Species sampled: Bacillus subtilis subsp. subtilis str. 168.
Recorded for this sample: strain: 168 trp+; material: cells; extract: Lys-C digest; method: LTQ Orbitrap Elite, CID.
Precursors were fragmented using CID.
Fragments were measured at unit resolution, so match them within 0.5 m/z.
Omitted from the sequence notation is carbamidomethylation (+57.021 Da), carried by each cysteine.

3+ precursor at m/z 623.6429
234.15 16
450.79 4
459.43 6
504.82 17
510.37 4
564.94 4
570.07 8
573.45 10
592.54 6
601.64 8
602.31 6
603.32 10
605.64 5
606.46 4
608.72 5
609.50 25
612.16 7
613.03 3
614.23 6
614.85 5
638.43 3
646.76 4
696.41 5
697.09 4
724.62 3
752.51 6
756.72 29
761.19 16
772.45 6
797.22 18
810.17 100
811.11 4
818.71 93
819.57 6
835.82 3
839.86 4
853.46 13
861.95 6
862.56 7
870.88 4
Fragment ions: 234.15 [y2 +SK]; 853.46 [y7]; 459.43 [b7^2]; 573.45 [b9^2 +VE]; 696.41 [b11^2 +FV]; 761.19 [b12^2 +E]; 818.71 [b13^2 +D]; 861.95 [b14^2 +S]; 603.32 [y10-18^2]
Top candidate: (carb)-REGFIRDVEFVEDSK
Probability: 55%
Alternatives: -
Precursor neutral mass: 1867.907 Da